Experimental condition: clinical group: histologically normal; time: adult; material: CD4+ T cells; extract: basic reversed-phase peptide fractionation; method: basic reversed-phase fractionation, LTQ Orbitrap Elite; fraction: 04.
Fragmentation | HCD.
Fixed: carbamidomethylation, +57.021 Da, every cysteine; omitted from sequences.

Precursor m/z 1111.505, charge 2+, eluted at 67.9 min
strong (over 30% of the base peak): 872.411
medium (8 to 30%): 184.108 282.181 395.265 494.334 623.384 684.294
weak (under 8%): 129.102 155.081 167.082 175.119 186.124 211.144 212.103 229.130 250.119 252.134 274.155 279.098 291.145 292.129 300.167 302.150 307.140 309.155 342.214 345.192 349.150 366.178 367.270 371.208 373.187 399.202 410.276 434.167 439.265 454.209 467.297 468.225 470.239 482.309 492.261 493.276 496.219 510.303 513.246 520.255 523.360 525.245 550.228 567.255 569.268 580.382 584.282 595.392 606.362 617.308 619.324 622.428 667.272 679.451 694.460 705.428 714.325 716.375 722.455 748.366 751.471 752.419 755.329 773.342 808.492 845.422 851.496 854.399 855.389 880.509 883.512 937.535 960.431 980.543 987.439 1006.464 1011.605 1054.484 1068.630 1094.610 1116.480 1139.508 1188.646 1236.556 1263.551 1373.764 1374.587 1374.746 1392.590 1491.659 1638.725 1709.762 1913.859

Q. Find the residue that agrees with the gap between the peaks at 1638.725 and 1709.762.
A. Gap: 71.037 | Match: alanine (A) | Residue mass: 71.037

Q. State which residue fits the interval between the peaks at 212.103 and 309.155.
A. The residue mass of proline (P) is 97.053, which matches the gap of 97.052.

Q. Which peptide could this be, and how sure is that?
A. NPPGFAFVEFEDPRDAEDAV - 99%

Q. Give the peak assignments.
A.
| m/z | ion |
|---|---|
| 155.081 | internal PG |
| 184.108 | a2 |
| 212.103 | b2 |
| 252.134 | internal PPG |
| 291.145 | b3-H2O |
| 292.129 | b3-NH3 |
| 302.150 | internal PGF |
| 309.155 | b3 |
| 349.150 | b4-NH3 |
| 366.178 | b4 |
| 373.187 | internal PGFA |
| 399.202 | internal PPGF |
| 470.239 | internal PPGFA |
| 496.219 | b5-NH3 |
| 513.246 | b5 |
| 520.255 | internal PGFAF |
| 550.228 | y10-NH3++ |
| 567.255 | b6-NH3 |
| 569.268 | internal PRDAE |
| 584.282 | b6 |
| 617.308 | internal PPGFAF |
| 619.324 | internal PGFAFV |
| 684.294 | internal PRDAED |
| 714.325 | b7-NH3 |
| 854.399 | y8-H2O |
| 855.389 | y15++ |
| 872.411 | y8 |
| 987.439 | y9 |
| 1054.484 | y19++ |
| 1116.480 | y10 |
| 1263.551 | y11 |
| 1374.587 | y12-H2O |
| 1392.590 | y12 |
| 1491.659 | y13 |
| 1638.725 | y14 |
| 1709.762 | y15 |
| 1913.859 | y17 |

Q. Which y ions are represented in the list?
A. y8, y9, y10, y11, y12, y13, y14, y15, y17 and y19.

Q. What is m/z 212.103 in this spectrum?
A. You are looking at b2 at m/z 212.103, which corresponds to the first 2 residues (NP), charge 1+.

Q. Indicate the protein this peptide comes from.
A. Serine/arginine-rich splicing factor 7 (SRSF7, Q16629), residues 45 to 64.

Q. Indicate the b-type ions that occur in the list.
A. b2, b3, b4, b5 and b6.